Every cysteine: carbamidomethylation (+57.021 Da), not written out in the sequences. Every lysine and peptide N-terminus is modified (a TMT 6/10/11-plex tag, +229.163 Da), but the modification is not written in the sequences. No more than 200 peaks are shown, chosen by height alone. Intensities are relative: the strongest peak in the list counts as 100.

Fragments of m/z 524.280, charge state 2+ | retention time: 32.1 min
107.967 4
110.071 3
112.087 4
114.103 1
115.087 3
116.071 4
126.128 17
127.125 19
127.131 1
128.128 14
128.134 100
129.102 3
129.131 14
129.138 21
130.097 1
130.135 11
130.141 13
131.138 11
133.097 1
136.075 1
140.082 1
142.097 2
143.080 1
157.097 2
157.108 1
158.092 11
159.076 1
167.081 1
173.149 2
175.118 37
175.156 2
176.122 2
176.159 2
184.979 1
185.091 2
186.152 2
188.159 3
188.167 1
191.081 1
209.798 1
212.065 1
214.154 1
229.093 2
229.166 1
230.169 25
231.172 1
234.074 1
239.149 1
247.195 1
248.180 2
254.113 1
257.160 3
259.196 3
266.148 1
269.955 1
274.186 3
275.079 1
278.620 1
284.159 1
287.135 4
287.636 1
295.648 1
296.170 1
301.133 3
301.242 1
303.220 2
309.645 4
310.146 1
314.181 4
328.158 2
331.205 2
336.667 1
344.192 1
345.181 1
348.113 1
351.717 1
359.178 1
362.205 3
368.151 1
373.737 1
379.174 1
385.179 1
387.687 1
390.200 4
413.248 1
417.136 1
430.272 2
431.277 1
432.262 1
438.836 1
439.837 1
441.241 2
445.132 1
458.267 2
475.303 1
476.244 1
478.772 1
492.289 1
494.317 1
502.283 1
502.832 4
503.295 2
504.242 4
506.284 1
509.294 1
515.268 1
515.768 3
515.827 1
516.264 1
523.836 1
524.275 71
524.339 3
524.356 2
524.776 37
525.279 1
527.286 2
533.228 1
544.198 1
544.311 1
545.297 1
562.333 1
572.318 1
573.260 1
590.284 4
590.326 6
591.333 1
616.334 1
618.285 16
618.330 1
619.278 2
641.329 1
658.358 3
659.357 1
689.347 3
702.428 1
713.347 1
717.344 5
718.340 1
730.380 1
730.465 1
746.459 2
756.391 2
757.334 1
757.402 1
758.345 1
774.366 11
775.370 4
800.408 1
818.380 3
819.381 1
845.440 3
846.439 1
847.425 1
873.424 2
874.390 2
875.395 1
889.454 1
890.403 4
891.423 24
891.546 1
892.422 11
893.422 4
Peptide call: CNNVGVR
Estimated confidence: 99%
Chemical formula: C39[13C]4H75N14[15N]O13S | Calculated mass: 1046.5494 Da | Intensity explained: 74% | Bonds covered: 6 of 6 | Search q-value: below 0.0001
Fragment assignments: 175.118 is y1; 274.186 is y2; 331.205 is y3; 430.272 is y4; 544.311 is y5; 658.358 is y6; 390.200 is b1; 504.242 is b2; 618.285 is b3; 717.344 is b4; 774.366 is b5; 873.424 is b6; 157.108 is y1-H2O; 158.092 is y1-NH3; 257.160 is y2-NH3; 314.181 is y3-NH3; 413.248 is y4-NH3; 527.286 is y5-NH3; 641.329 is y6-NH3; 757.334 is b5-NH3; 362.205 is a1; 476.244 is a2; 590.284 is a3; 845.440 is a6; 515.268 is precursor-H2O²⁺; 515.768 is precursor-NH3²⁺; 524.275 is precursor²⁺; 129.102 is int(VG-CO); 157.097 is int(VG); 229.093 is int(NN); 328.158 is int(NNV); 385.179 is int(NNVG); 112.087 is imm. R-NH3; 230.169 is tag ion; 126.128 is reporter ion; 127.125 is reporter ion; 127.131 is reporter ion; 128.128 is reporter ion; 128.134 is reporter ion; 129.131 is reporter ion; 129.138 is reporter ion; 130.135 is reporter ion; 130.141 is reporter ion; 131.138 is reporter ion; 176.122 is y1+i; 231.172 is tag ion+i; 431.277 is y4+i; 524.776 is precursor²⁺+i; 525.279 is precursor²⁺+2i; 659.357 is y6+i; 775.370 is b5+i; 846.439 is a6+i

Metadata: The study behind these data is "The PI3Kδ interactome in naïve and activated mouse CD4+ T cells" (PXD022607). The sample was sourced from Mus musculus. Sample conditions: material: CD4+ T cell blasts; extract: streptavidin affinity purification; mixed: p110δ-AviTag vs control pull-down, unstimulated vs TCR-stimulated. The sample was digested using trypsin. Run on Q Exactive Plus, fragmented with HCD.